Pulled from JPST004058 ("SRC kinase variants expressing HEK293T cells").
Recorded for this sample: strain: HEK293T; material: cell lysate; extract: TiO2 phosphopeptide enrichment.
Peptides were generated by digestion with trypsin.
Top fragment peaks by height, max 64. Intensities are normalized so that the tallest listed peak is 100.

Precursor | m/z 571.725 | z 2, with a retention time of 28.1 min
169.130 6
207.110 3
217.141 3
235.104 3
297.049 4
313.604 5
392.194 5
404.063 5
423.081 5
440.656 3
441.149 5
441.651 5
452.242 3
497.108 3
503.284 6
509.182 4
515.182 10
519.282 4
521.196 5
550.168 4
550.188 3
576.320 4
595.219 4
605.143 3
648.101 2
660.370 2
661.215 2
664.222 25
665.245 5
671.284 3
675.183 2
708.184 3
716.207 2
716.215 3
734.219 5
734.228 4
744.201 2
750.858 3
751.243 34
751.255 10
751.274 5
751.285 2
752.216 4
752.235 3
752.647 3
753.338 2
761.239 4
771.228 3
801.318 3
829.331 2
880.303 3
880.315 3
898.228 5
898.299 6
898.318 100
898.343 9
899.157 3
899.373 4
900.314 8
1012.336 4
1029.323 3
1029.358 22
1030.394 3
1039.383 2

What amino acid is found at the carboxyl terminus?
K, that is, lysine.

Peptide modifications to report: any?
Yes. Reportable: carbamidomethylation on C6 and phosphorylation on Y7.

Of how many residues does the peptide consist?
Number of residues: 8.

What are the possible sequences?
LMFSNC(cam)Y(ph)K [0.99]

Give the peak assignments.
217.141  a2
392.194  b3
440.656  y6-H2O^2+
441.149  y6-NH3^2+
441.651  y6-NH3^2+ isotope
509.182  int(FSNC(cam))
515.182  y7^2+
550.168  y3
605.143  int(SNC(cam)Y(ph))
664.222  y4
734.219  y5-NH3
751.243  y5
880.303  y6-H2O
898.318  y6
1012.336  y7-NH3
1029.358  y7

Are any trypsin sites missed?
No, none.